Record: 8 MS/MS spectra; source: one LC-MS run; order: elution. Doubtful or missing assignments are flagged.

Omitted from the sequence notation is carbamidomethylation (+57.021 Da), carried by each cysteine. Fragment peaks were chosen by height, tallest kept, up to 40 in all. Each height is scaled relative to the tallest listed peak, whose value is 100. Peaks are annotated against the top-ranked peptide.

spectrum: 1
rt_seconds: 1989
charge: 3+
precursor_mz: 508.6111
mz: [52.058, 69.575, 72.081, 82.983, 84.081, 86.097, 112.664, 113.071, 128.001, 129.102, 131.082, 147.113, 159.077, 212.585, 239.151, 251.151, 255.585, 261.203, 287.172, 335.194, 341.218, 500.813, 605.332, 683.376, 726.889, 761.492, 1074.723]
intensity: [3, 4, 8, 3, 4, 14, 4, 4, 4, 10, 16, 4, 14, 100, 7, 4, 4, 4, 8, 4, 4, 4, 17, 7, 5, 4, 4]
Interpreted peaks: y1 +K at 147.113, y3 +TS at 335.194, y10 2+ at 605.332, y12 2+ +GV at 683.376, y13 2+ +S at 726.889, b2 +AS at 159.077, y1-H2O at 129.102, a2 at 131.082, immonium V at 72.081, immonium K-NH3 at 84.081, immonium L/I at 86.097
Shortlist:
* ASGVPREEIHITSK: fairly confident
Bonds covered: 5 of 13

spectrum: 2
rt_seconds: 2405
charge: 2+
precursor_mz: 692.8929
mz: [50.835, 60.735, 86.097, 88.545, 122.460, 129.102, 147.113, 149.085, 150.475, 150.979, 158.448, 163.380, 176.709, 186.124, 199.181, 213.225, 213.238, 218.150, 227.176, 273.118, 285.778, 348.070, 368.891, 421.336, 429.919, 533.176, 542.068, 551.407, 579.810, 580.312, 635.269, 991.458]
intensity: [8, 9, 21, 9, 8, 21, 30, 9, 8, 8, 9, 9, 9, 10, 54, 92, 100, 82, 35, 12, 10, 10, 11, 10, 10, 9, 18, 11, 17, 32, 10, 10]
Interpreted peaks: y1 +K at 147.113, y2 +A at 218.150, y11 2+ at 579.810, b2 +II at 227.176, y1-H2O at 129.102, a2 at 199.181, immonium L/I at 86.097
Shortlist:
* IIPGRVSTEVDAK: fairly confident
Bonds covered: 3 of 12

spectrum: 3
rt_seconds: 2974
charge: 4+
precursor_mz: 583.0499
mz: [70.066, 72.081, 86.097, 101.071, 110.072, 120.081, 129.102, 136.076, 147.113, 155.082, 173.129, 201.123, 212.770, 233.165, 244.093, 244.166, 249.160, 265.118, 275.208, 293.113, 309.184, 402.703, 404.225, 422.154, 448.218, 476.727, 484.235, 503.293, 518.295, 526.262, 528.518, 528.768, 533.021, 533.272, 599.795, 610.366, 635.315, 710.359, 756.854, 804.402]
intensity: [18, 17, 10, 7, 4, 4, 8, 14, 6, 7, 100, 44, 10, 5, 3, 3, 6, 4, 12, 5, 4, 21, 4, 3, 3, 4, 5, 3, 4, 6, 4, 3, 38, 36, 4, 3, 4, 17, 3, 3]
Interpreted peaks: y1 +K at 147.113, y2 +K at 275.208, y4 +QD at 518.295, y5 2+ +V at 309.184, y21 3+ at 710.359, y21 4+ at 533.021, b2 +TV at 201.123, y1-H2O at 129.102, a2 at 173.129, internal PG at 155.082, internal QD at 244.093, immonium P at 70.066, immonium V at 72.081, immonium Q at 101.071, immonium H at 110.072, immonium F at 120.081, y21 4+ iso1 at 533.272
Shortlist:
* TVPGTSQTSVHGVFAAGDVQDKK: tentative

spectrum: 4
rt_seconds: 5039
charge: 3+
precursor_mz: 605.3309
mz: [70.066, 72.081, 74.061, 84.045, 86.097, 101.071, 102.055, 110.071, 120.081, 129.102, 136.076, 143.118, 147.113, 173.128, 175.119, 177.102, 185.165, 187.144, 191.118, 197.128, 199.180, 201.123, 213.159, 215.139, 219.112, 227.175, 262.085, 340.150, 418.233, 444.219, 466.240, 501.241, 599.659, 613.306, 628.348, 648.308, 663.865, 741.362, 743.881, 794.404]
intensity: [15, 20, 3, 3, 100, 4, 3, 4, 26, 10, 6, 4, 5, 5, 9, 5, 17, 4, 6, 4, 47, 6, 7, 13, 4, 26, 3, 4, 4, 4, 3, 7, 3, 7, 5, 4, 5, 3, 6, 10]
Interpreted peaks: y1 +R at 175.119, y4 +PGD at 444.219, y5 +G at 501.241, y6 +F at 648.308, y12 2+ at 628.348, y13 2+ +A at 663.865, y14 2+ +C at 743.881, y15 2+ +T at 794.404, b2 +LL at 227.175, a2 at 199.180, precursor-NH3 3+ at 599.659, internal LT-CO at 187.144, internal LT-H2O at 197.128, internal LT at 215.139, internal TC at 262.085, immonium P at 70.066, immonium T at 74.061, immonium L/I at 86.097, immonium F at 120.081
Shortlist:
* LLTCAIRPAGIFGPGDR: confident
Bonds covered: 8 of 16

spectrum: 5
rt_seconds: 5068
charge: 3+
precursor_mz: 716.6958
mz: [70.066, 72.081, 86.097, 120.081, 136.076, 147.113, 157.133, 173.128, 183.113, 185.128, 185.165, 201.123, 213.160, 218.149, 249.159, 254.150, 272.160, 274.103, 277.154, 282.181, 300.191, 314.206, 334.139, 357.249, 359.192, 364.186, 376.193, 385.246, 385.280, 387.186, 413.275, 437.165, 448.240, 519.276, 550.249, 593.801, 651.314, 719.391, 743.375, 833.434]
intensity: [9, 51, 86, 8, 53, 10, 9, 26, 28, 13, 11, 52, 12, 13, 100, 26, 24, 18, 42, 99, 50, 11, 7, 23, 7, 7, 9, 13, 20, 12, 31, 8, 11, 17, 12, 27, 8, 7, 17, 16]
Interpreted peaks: y3 +SNR at 376.193, y10 2+ at 593.801, y11 2+ +D at 651.314, y13 2+ +AL at 743.375, b2 +LY at 277.154, b3 +S at 364.186, b5 +DA at 550.249, a2 at 249.159, internal AI-CO at 157.133, internal AI at 185.128, internal VL-CO at 185.165, internal VL at 213.160, internal SDA at 274.103, internal SDAI at 387.186, internal YSDA at 437.165, immonium P at 70.066, immonium V at 72.081, immonium L/I at 86.097, immonium Y at 136.076
Shortlist:
* LYSDAIALDPSNHVLYSNR: fairly confident
Bonds covered: 7 of 18
Probably mixed in: VTVLWNTVATEAK/2 at m/z 716.40, with y1 at 147.113, b2 at 201.123, y2 at 218.149, b3 at 300.191, b4 at 413.275, y4 at 448.240, y5 at 519.276, y7 at 719.391, y8 at 833.434

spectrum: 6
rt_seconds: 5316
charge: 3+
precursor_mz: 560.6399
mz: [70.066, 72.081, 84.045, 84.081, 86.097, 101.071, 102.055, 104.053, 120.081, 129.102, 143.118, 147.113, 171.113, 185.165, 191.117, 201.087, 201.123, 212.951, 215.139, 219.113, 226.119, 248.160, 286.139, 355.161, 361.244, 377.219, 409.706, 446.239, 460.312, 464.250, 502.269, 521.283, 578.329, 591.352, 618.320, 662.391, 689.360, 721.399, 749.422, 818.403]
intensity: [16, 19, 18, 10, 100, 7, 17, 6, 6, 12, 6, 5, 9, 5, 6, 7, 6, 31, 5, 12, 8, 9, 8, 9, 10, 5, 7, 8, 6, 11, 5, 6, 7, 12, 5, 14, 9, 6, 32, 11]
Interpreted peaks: y1 +K at 147.113, y2 +T at 248.160, y3 +L at 361.244, y4 +V at 460.312, y5 +M at 591.352, y6 +A at 662.391, y7 +S at 749.422, b3 +KTF at 377.219, b4 +S at 464.250, b6 +PQ at 689.360, b7 +E at 818.403, b7 2+ at 409.706, y1-H2O at 129.102, b4-H2O at 446.239, internal IS at 201.123, internal LT at 215.139, internal PQ at 226.119, internal PQE at 355.161, immonium P at 70.066, immonium V at 72.081, immonium E-H2O at 84.045, immonium K-NH3 at 84.081, immonium L/I at 86.097, immonium Q at 101.071, immonium E at 102.055, immonium M at 104.053, immonium F at 120.081
Shortlist:
* KTFSPQEISAMVLTK: confident
Bonds covered: 11 of 14

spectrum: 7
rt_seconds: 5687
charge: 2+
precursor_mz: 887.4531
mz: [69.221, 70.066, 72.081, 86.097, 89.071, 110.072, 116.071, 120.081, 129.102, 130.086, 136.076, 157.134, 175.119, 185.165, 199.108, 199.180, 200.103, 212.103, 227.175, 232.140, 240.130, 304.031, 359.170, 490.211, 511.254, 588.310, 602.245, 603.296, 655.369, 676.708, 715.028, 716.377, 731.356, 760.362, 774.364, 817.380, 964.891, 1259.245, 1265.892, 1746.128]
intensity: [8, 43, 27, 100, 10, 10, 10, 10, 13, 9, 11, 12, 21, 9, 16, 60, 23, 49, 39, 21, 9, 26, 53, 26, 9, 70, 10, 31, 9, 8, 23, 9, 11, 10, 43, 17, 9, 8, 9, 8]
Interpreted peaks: y1 +R at 175.119, y2 +G at 232.140, y6 at 588.310, y8 +GD at 760.362, y9 +G at 817.380, y15 2+ at 774.364, b2 +II at 227.175, b6 at 716.377, a2 at 199.180, internal PT at 199.108, internal PN at 212.103, internal PNF at 359.170, internal PNFM at 490.211, internal PNFMI at 603.296, internal PNFMIQ at 731.356, immonium P at 70.066, immonium L/I at 86.097, immonium F at 120.081
Shortlist:
* IIPNFMIQGGDPTGTGR: fairly confident
Bonds covered: 7 of 16

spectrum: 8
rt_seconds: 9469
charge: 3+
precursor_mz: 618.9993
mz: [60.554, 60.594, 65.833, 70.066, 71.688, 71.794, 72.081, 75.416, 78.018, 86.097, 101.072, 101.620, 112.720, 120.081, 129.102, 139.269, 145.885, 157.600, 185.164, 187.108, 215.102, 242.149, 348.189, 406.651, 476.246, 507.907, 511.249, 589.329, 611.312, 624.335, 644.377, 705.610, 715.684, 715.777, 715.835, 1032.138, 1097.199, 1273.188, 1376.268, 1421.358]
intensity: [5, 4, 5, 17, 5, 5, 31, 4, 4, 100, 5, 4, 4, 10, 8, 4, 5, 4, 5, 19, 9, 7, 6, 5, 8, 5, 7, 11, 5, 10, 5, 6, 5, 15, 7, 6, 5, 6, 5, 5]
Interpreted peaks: y3 +NSK at 348.189, y4 +Q at 476.246, y5 +L at 589.329, b2 +DV at 215.102, b5 +PQA at 511.249, y1-H2O at 129.102, a2 at 187.108, internal LQ at 242.149, internal PQAVDI at 624.335, immonium P at 70.066, immonium V at 72.081, immonium L/I at 86.097, immonium Q at 101.072
Shortlist:
* DVPQAVDILSDILQNSK: fairly confident
Bonds covered: 5 of 16

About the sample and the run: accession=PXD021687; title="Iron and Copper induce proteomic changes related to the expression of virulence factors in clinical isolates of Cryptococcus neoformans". The analysed material came from Cryptococcus neoformans VNI. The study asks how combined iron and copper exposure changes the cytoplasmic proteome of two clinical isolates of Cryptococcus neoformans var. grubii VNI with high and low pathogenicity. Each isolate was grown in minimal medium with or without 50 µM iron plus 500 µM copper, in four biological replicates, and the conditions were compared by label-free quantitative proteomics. Sample conditions: strain: clinical isolate 2807 (VNI); material: cytoplasmic protein extract of yeast cells; medium: minimal medium. Cleavage enzyme: trypsin. The experiment used Q Exactive HF as its mass spectrometer.